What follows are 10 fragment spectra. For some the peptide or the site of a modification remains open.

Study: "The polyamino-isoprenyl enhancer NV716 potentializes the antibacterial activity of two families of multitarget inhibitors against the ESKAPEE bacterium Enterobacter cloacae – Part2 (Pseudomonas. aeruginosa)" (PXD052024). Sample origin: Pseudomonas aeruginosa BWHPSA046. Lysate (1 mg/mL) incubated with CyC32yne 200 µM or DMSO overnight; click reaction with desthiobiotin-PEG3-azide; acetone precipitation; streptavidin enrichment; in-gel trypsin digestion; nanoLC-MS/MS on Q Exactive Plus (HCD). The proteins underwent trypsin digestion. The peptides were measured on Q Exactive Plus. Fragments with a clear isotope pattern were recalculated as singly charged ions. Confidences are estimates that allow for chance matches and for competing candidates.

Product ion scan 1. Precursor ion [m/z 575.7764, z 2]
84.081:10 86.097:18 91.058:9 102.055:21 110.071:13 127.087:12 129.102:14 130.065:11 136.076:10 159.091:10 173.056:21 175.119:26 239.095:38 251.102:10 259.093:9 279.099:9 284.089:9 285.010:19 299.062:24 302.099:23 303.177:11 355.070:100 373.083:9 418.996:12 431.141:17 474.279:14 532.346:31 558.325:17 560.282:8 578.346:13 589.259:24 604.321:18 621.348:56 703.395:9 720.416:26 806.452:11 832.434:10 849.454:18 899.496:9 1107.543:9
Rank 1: DGEEVFK(carb)QR
Estimated probability: 90%
Mods: carbamylation on K7 | Monoisotopic mass: 1149.5415 Da | Precursor error: -2.8 ppm | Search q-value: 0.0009
Peak identities:
84.081 10 unknown
86.097 18 unknown
91.058 9 unknown
102.055 21 imm(E)
110.071 13 unknown
127.087 12 unknown
129.102 14 unknown
130.065 11 unknown
136.076 10 unknown
159.091 10 unknown
173.056 21 b2
175.119 26 y1
239.095 38 unknown
251.102 10 unknown
259.093 9 unknown
279.099 9 unknown
284.089 9 b3-H2O
285.010 19 unknown
299.062 24 unknown
302.099 23 b3
303.177 11 y2
355.070 100 unknown
373.083 9 unknown
418.996 12 unknown
431.141 17 b4
474.279 14 y3
532.346 31 unknown
558.325 17 unknown
560.282 8 unknown
578.346 13 unknown
589.259 24 unknown
604.321 18 y4-NH3
621.348 56 y4
703.395 9 y5-NH3
720.416 26 y5
806.452 11 unknown
832.434 10 y6-NH3
849.454 18 y6
899.496 9 unknown
1107.543 9 unknown

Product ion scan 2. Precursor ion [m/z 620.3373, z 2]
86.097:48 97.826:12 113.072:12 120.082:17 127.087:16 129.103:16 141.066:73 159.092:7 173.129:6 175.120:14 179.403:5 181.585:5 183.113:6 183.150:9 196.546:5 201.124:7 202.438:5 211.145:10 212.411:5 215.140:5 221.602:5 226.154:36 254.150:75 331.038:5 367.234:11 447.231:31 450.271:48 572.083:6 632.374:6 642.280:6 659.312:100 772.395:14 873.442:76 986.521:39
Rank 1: (carb)-PIITLPDGSQR
Estimated probability: 80%
Peak identities:
86.097 48 imm(L/I)
97.826 12 unknown
113.072 12 a1
120.082 17 unknown
127.087 16 unknown
129.103 16 unknown
141.066 73 b1
159.092 7 unknown
173.129 6 unknown
175.120 14 y1
179.403 5 unknown
181.585 5 unknown
183.113 6 unknown
183.150 9 int. LP-CO
196.546 5 unknown
201.124 7 unknown
202.438 5 unknown
211.145 10 int. LP
212.411 5 unknown
215.140 5 int. IT
221.602 5 unknown
226.154 36 a2
254.150 75 b2
331.038 5 unknown
367.234 11 b3
447.231 31 y4
450.271 48 b4-H2O
572.083 6 unknown
632.374 6 unknown
642.280 6 y6-NH3
659.312 100 y6
772.395 14 y7
873.442 76 y8
986.521 39 y9

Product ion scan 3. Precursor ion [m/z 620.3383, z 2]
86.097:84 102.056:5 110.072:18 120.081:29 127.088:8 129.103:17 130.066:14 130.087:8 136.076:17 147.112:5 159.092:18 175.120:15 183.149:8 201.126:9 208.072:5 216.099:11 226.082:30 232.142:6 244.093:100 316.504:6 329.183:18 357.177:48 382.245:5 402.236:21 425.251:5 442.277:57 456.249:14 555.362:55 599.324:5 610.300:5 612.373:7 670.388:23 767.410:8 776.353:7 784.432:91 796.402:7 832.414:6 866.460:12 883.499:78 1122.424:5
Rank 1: (fo)-SQIVNDLPLGR
Estimated probability: 90%
Mods: formylation on the N-terminus | Monoisotopic mass: 1238.6619 Da | Precursor error: +0.1 ppm | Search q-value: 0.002
Peak identities:
86.097 84 imm(L/I)
102.056 5 unknown
110.072 18 unknown
120.081 29 unknown
127.088 8 unknown
129.103 17 unknown
130.066 14 unknown
130.087 8 unknown
136.076 17 unknown
147.112 5 unknown
159.092 18 unknown
175.120 15 y1
183.149 8 unknown
201.126 9 unknown
208.072 5 unknown
216.099 11 a2
226.082 30 b2-H2O
232.142 6 y2
244.093 100 b2
316.504 6 unknown
329.183 18 a3
357.177 48 b3
382.245 5 unknown
402.236 21 unknown
425.251 5 y4-NH3
442.277 57 y4
456.249 14 b4
555.362 55 y5
599.324 5 unknown
610.300 5 unknown
612.373 7 unknown
670.388 23 y6
767.410 8 y7-NH3
776.353 7 unknown
784.432 91 y7
796.402 7 unknown
832.414 6 unknown
866.460 12 unknown
883.499 78 y8
1122.424 5 unknown

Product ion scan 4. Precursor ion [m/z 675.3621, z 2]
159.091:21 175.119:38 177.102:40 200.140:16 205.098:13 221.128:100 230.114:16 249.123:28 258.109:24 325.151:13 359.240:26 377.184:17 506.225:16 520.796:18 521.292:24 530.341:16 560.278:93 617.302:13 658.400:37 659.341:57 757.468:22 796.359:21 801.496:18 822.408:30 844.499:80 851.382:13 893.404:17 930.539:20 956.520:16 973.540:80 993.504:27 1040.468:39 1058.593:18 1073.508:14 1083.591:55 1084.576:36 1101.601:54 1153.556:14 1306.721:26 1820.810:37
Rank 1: TFQESVQK(carb)ALR
Estimated probability: 90%
Mods: carbamylation on K8 | Monoisotopic mass: 1348.7099 Da | Precursor error: -0.2 ppm | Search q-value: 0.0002
Peak identities:
159.091 21 unknown
175.119 38 y1
177.102 40 unknown
200.140 16 unknown
205.098 13 unknown
221.128 100 a2
230.114 16 int. QE-CO
249.123 28 b2
258.109 24 int. QE
325.151 13 unknown
359.240 26 y3
377.184 17 b3
506.225 16 b4
520.796 18 unknown
521.292 24 unknown
530.341 16 y4
560.278 93 unknown
617.302 13 unknown
658.400 37 y5
659.341 57 unknown
757.468 22 y6
796.359 21 unknown
801.496 18 unknown
822.408 30 unknown
844.499 80 y7
851.382 13 unknown
893.404 17 unknown
930.539 20 unknown
956.520 16 y8-NH3
973.540 80 y8
993.504 27 unknown
1040.468 39 unknown
1058.593 18 unknown
1073.508 14 unknown
1083.591 55 y9-H2O
1084.576 36 y9-NH3
1101.601 54 y9
1153.556 14 unknown
1306.721 26 unknown
1820.810 37 unknown

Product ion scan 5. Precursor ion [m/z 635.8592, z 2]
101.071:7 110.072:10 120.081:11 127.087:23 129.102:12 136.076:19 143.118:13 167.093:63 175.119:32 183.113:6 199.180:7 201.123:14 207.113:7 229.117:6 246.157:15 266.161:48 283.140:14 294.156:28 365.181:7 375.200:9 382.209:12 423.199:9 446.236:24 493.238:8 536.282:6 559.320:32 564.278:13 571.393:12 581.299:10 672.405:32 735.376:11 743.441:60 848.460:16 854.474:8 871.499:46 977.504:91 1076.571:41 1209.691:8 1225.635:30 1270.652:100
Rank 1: EVK(carb)QALLAEAR
Estimated probability: 90%
Mods: carbamylation on K3 | Monoisotopic mass: 1269.7041 Da | Precursor error: -0.2 ppm | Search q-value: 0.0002
Peak identities:
101.071 7 imm(Q)
110.072 10 unknown
120.081 11 unknown
127.087 23 unknown
129.102 12 unknown
136.076 19 unknown
143.118 13 unknown
167.093 63 unknown
175.119 32 y1
183.113 6 unknown
199.180 7 unknown
201.123 14 a2
207.113 7 unknown
229.117 6 b2
246.157 15 y2
266.161 48 unknown
283.140 14 unknown
294.156 28 unknown
365.181 7 unknown
375.200 9 y3
382.209 12 b3-H2O
423.199 9 unknown
446.236 24 y4
493.238 8 unknown
536.282 6 unknown
559.320 32 y5
564.278 13 unknown
571.393 12 unknown
581.299 10 b5-H2O
672.405 32 y6
735.376 11 unknown
743.441 60 y7
848.460 16 unknown
854.474 8 y8-NH3
871.499 46 y8
977.504 91 unknown
1076.571 41 unknown
1209.691 8 unknown
1225.635 30 unknown
1270.652 100 unknown

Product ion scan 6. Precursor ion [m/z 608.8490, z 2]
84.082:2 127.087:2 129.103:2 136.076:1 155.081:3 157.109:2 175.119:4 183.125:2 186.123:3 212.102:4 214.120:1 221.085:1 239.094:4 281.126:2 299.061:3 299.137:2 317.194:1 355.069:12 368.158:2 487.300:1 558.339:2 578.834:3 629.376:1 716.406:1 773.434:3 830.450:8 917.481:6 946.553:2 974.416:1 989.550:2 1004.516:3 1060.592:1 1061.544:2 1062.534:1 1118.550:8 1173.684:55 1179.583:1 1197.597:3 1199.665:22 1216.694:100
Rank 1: RAPAAVK(carb)AYAR
Estimated probability: 35%
Peak identities:
84.082 2 unknown
127.087 2 unknown
129.103 2 unknown
136.076 1 imm(Y)
155.081 3 unknown
157.109 2 y1-H2O
175.119 4 y1
183.125 2 unknown
186.123 3 unknown
212.102 4 unknown
214.120 1 unknown
221.085 1 unknown
239.094 4 unknown
281.126 2 unknown
299.061 3 unknown
299.137 2 unknown
317.194 1 unknown
355.069 12 unknown
368.158 2 unknown
487.300 1 unknown
558.339 2 unknown
578.834 3 unknown
629.376 1 unknown
716.406 1 unknown
773.434 3 unknown
830.450 8 unknown
917.481 6 unknown
946.553 2 unknown
974.416 1 unknown
989.550 2 y9
1004.516 3 unknown
1060.592 1 y10
1061.544 2 unknown
1062.534 1 unknown
1118.550 8 unknown
1173.684 55 unknown
1179.583 1 unknown
1197.597 3 unknown
1199.665 22 unknown
1216.694 100 p

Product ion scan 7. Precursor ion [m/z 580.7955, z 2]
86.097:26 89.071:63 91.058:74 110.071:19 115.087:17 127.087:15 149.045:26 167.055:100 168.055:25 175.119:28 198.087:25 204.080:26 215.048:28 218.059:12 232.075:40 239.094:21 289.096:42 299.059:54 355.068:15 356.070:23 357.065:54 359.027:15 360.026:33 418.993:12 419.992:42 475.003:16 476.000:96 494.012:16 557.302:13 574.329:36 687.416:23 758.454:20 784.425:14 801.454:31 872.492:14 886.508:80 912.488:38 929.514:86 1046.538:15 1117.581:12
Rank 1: AC(cam)GANLDK(carb)LR
Estimated probability: 90%
Mods: carbamidomethylation on C2 and carbamylation on K8 | Monoisotopic mass: 1159.5768 Da | Precursor error: -0.3 ppm | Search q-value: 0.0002
Peak identities:
86.097 26 imm(L/I)
89.071 63 unknown
91.058 74 unknown
110.071 19 unknown
115.087 17 unknown
127.087 15 unknown
149.045 26 unknown
167.055 100 unknown
168.055 25 unknown
175.119 28 y1
198.087 25 unknown
204.080 26 a2
215.048 28 unknown
218.059 12 unknown
232.075 40 b2
239.094 21 unknown
289.096 42 b3
299.059 54 unknown
355.068 15 unknown
356.070 23 unknown
357.065 54 unknown
359.027 15 unknown
360.026 33 unknown
418.993 12 unknown
419.992 42 unknown
475.003 16 unknown
476.000 96 unknown
494.012 16 unknown
557.302 13 y4-NH3
574.329 36 y4
687.416 23 y5
758.454 20 unknown
784.425 14 y6-NH3
801.454 31 y6
872.492 14 y7
886.508 80 unknown
912.488 38 y8-NH3
929.514 86 y8
1046.538 15 unknown
1117.581 12 unknown

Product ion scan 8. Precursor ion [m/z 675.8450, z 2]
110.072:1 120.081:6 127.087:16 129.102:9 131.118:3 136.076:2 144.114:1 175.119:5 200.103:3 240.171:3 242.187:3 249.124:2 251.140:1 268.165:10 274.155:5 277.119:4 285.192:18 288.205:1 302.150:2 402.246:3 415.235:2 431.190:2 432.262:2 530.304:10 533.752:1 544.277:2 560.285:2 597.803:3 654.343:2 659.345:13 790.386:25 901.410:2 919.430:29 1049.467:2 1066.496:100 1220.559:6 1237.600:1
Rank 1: IK(carb)FEMEQNLR
Estimated probability: 90%
Mods: carbamylation on K2 | Monoisotopic mass: 1349.6762 Da | Precursor error: -0.5 ppm | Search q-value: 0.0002
Peak identities:
110.072 1 unknown
120.081 6 imm(F)
127.087 16 unknown
129.102 9 unknown
131.118 3 unknown
136.076 2 unknown
144.114 1 unknown
175.119 5 y1
200.103 3 unknown
240.171 3 unknown
242.187 3 unknown
249.124 2 int. FE-CO
251.140 1 unknown
268.165 10 b2-NH3
274.155 5 unknown
277.119 4 int. FE
285.192 18 b2
288.205 1 y2
302.150 2 unknown
402.246 3 y3
415.235 2 b3-NH3
431.190 2 unknown
432.262 2 b3
530.304 10 y4
533.752 1 y8++
544.277 2 b4-NH3
560.285 2 unknown
597.803 3 unknown
654.343 2 unknown
659.345 13 y5
790.386 25 y6
901.410 2 unknown
919.430 29 y7
1049.467 2 y8-NH3
1066.496 100 y8
1220.559 6 unknown
1237.600 1 y9

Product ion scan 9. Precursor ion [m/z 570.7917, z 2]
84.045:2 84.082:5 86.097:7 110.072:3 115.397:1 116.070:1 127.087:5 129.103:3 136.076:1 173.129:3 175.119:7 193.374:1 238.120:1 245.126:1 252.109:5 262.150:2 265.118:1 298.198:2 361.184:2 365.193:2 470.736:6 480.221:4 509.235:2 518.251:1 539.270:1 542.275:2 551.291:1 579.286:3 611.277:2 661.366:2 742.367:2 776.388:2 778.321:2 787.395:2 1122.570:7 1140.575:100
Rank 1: GH(cam)IDVAASASR
Estimated probability: 65%
Alternative assignments: (cam)-GHIDVAASASR 10%
Too few site-determining ions to place the modification firmly.
Peak identities for the leading candidate:
84.045 2 unknown
84.082 5 unknown
86.097 7 imm(L/I)
110.072 3 imm(H)
115.397 1 unknown
116.070 1 unknown
127.087 5 unknown
129.103 3 unknown
136.076 1 unknown
173.129 3 unknown
175.119 7 y1
193.374 1 unknown
238.120 1 unknown
245.126 1 y2-NH3
252.109 5 b2
262.150 2 y2
265.118 1 unknown
298.198 2 unknown
361.184 2 b7++
365.193 2 b3
470.736 6 unknown
480.221 4 b4
509.235 2 unknown
518.251 1 unknown
539.270 1 unknown
542.275 2 y10++
551.291 1 a5
579.286 3 b5
611.277 2 unknown
661.366 2 y7
742.367 2 unknown
776.388 2 y8
778.321 2 unknown
787.395 2 unknown
1122.570 7 unknown
1140.575 100 p

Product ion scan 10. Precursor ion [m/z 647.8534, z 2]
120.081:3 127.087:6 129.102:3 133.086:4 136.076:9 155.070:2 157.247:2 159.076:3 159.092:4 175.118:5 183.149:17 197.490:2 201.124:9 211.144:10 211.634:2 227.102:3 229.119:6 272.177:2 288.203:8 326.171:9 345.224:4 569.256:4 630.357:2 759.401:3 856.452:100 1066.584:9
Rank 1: DLPLPEVAD(cam)LR
Estimated probability: 65%
Peak identities:
120.081 3 unknown
127.087 6 unknown
129.102 3 unknown
133.086 4 unknown
136.076 9 unknown
155.070 2 unknown
157.247 2 unknown
159.076 3 unknown
159.092 4 unknown
175.118 5 y1
183.149 17 int. LP-CO
197.490 2 unknown
201.124 9 a2
211.144 10 int. LP
211.634 2 unknown
227.102 3 int. PE
229.119 6 b2
272.177 2 unknown
288.203 8 y2
326.171 9 b3
345.224 4 unknown
569.256 4 int. PEVAD(cam)
630.357 2 y5
759.401 3 y6
856.452 100 y7
1066.584 9 y9